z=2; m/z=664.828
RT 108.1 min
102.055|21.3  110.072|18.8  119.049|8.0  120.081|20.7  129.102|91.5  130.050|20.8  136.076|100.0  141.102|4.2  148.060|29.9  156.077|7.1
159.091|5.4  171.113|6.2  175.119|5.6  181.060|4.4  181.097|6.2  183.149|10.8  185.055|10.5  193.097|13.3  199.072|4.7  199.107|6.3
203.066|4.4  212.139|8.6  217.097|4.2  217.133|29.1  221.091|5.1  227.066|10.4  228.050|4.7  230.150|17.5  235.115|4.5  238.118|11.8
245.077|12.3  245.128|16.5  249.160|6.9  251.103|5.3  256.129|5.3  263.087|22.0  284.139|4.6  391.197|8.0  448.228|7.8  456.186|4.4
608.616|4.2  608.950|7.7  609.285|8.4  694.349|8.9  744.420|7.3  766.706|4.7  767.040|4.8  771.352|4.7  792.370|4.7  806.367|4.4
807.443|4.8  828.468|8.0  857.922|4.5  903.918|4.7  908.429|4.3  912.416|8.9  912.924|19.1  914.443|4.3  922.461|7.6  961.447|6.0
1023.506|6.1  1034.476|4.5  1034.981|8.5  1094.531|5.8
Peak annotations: {"175.12": "y1", "694.35": "y6", "807.44": "y7", "922.46": "y8", "1023.51": "y9", "1094.53": "y10", "217.10": "b2-18", "102.06": "imm(E)", "120.08": "imm(F)"}
Putative peptide: FSATDLTEFAAR
Confidence: high
Matched intensity: 11%
Bonds covered: 6 of 11
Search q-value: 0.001
Organism: Mus musculus
Specificity: one end was not made by the enzyme
Order not fixed by the main ion series: F1-S2, T7-A11

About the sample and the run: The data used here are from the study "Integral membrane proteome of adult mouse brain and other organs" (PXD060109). The sample is from Mus musculus. Sample details: genotype: wild type; material: heart; extract: integral membrane fraction (carbonate-extracted); time: adult. Enzymatic digestion was performed using trypsin.